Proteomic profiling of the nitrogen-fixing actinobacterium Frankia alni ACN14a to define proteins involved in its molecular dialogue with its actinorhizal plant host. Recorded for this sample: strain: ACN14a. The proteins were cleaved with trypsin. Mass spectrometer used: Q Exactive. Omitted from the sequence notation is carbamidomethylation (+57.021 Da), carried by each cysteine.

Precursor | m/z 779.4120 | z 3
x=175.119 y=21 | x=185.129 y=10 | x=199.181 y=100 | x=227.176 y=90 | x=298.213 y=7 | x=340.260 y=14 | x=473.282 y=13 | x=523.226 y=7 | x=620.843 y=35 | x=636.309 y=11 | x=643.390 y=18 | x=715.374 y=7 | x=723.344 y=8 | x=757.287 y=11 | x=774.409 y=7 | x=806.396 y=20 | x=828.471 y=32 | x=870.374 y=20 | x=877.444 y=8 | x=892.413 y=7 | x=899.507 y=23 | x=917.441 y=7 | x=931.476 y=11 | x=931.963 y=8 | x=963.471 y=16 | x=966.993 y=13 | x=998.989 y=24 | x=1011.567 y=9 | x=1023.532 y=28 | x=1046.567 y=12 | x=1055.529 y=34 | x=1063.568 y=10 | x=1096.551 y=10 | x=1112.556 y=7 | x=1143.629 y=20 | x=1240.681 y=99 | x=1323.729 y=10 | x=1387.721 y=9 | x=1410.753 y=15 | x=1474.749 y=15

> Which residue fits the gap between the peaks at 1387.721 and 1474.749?
The observed gap, 87.028, agrees with the residue mass of serine (S), 87.032.

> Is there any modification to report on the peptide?
Yes, the peptide bears oxidation on M11.

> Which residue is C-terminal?
Residue: arginine (R).

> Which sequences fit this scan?
ILLAGDAAHSM[+15.9949]PPFAGQGLGAGLR [very high]

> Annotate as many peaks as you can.
mz,ion
199.181,a2
1240.681,y13
227.176,b2
620.843,y13^2
1055.529,y22^2
828.471,y9
1023.532,y22-CH4SO^2
998.989,y21^2
899.507,y10
175.119,y1
1143.629,y12
643.390,y7
963.471,y20^2
1474.749,y15
1410.753,y15-CH4SO
340.260,b3
473.282,y5
966.993,y21-CH4SO^2
1046.567,y11
931.476,y20-CH4SO^2
1096.551,b11
185.129,internal LA
1387.721,y14
877.444,y18^2
298.213,internal LLA

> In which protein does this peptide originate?
3-(3-hydroxy-phenyl)propionate hydroxylase, FAD/NAD(P)-binding (FRAAL2325, Q0RNB5), residues 320 to 343.